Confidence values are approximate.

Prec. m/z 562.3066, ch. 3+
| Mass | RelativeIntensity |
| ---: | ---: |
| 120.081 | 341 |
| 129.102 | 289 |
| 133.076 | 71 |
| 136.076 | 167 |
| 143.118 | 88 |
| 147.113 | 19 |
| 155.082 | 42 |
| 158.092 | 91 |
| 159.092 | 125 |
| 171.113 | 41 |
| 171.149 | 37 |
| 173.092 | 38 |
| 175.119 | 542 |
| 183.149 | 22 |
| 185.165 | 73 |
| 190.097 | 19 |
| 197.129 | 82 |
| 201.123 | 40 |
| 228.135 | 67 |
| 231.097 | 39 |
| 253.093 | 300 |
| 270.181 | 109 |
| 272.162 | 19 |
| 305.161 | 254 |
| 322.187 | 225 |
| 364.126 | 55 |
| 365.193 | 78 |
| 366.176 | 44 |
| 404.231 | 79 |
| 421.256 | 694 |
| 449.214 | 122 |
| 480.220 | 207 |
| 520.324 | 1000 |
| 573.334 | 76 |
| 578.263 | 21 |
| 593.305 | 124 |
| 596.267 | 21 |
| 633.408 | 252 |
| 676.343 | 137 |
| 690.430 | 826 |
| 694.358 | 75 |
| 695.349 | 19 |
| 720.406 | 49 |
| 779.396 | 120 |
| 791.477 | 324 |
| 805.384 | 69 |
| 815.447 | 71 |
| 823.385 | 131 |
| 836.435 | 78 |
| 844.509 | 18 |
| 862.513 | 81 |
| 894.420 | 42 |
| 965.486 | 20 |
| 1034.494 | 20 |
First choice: VQHDLTEATGLVVFR
Match confidence: 0.99
Lower-ranked matches: n/a
Chemical formula: C75H121N21O23
Theoretical neutral mass: 1683.8944 Da
Mass error: +2.1 ppm
Neutral mass: 1683.898 Da
Explained peaks: 175.119 = y1 | 322.187 = y2 | 421.256 = y3 | 520.324 = y4 | 633.408 = y5 | 690.430 = y6 | 791.477 = y7 | 862.513 = y8 | 228.135 = b2 | 365.193 = b3 | 480.220 = b4 | 593.305 = b5 | 694.358 = b6 | 158.092 = y1-NH3 | 305.161 = y2-NH3 | 404.231 = y3-NH3 | 844.509 = y8-H2O | 676.343 = b6-H2O | 805.384 = b7-H2O | 1034.494 = b10-H2O | 143.118 = int GL-CO | 155.082 = int AT-H2O | 171.113 = int GL | 173.092 = int AT | 231.097 = int TE | 253.093 = int HD | 270.181 = int GLV | 272.162 = int TGL | 366.176 = int HDL | 120.081 = Imm-F

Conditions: Sample from Arabidopsis thaliana. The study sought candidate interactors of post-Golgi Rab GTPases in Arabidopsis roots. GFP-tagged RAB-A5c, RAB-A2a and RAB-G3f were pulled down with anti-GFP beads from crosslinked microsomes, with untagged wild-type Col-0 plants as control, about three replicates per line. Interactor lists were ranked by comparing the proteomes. Recorded for this sample: strain: Col-0; material: roots; treatment: naphthyl acetic acid; dose: 5 µM; time: 3 days after treatment (17 days growth); medium: 0.3x Murashige and Skoog, 1% sucrose, liquid; extract: anti-GFP co-immunoprecipitation of crosslinked microsomes. Digested with trypsin. Note that the instrument was Q Exactive.